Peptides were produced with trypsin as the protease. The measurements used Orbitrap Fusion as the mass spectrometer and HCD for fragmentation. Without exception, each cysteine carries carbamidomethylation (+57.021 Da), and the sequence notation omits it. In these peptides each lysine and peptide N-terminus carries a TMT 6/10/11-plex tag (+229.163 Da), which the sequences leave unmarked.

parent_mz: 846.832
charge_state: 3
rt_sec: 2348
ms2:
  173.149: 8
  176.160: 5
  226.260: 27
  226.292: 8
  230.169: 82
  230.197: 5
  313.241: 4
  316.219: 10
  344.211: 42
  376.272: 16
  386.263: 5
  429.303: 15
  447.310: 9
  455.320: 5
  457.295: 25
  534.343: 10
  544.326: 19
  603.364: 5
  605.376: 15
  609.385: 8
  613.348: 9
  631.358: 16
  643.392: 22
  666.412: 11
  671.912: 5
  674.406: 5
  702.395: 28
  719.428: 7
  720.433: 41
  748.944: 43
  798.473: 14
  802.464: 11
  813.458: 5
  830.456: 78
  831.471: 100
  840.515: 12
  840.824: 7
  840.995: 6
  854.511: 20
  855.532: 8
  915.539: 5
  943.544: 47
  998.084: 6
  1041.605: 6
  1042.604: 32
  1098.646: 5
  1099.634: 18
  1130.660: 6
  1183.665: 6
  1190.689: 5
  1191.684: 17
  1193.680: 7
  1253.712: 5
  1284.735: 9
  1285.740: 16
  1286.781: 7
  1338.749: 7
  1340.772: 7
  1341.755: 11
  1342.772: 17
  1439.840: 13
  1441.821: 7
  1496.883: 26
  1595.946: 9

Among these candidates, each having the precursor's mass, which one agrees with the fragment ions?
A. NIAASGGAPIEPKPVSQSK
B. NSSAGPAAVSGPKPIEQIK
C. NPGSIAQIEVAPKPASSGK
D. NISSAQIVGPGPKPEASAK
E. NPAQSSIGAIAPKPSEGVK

Choice D (NISSAQIVGPGPKPEASAK). The matched b and y ions number 4 for A, 2 for B, 2 for C, 26 for D and 2 for E.

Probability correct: 99%
Annotated peaks:
831.47	y6
230.17	tag ion
830.46	b6
943.54	b7
748.94	y11 2+
344.21	b1
720.43	y10 2+
1042.60	b8
702.40	b5
1496.88	y11
457.30	b2
643.39	y8 2+
854.51	b13 2+
544.33	b3
1099.63	b9
376.27	y1
631.36	b4
605.38	y4
429.30	a2
798.47	y12 2+
1439.84	y10
802.46	a6
534.34	y3
316.22	a1
447.31	y2
613.35	b4-H2O
1595.95	y12
840.82	precursor-H2O 3+
998.08	y16 2+
1041.61	y17 2+
915.54	a7
671.91	y9 2+
1253.71	b11
455.32	internal PK
603.36	a4
813.46	y6-H2O